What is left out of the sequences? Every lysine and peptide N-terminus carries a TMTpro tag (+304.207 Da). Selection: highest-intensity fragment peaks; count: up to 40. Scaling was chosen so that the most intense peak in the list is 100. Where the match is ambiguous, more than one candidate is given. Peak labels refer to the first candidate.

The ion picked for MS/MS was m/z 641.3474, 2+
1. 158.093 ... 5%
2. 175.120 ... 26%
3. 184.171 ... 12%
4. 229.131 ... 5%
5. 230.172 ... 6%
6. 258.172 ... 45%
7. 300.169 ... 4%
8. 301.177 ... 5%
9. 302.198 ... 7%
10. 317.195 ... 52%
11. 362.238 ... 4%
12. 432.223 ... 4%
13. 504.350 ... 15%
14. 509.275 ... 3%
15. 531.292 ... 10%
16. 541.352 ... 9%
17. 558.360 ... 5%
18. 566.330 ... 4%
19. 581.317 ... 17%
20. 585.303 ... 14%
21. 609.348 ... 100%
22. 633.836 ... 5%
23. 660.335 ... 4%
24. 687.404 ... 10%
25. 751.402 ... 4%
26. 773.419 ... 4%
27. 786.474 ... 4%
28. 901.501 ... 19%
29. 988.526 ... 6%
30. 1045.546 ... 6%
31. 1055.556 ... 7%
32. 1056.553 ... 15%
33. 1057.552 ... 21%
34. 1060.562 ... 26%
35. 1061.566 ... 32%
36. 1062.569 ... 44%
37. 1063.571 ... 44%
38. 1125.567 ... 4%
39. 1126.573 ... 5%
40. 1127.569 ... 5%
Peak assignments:
| m/z | ion |
|---|---|
| 158.093 | y1-NH3 |
| 175.120 | y1 |
| 229.131 | y2-NH3 |
| 300.169 | y3-NH3 |
| 317.195 | y3 |
| 362.238 | b1 |
| 432.223 | y4 |
| 509.275 | b2 |
| 531.292 | y5 |
| 558.360 | b3-CH4SO |
| 609.348 | precursor-CH4SO^2 |
| 660.335 | y6 |
| 687.404 | b4-CH4SO |
| 751.402 | b4 |
| 773.419 | y7 |
| 786.474 | b5-CH4SO |
| 901.501 | b6-CH4SO |
Plausible peptides:
- GM(ox)IEVDAAR (firm, 99%)
Modifications: oxidation on M2; Elemental formula: C47[13C]7H93N13[15N]2O18S; Bond coverage: 7 of 8; Species: Mus musculus; Measured neutral mass: 1280.680 Da

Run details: In terms of species, the sample is from Mus musculus. Conditions of this sample: run type: fraction series; material: cerebellum; fraction: 54. Proteins were cut into peptides with trypsin. Fragmentation: HCD; instrument: Orbitrap Exploris 480.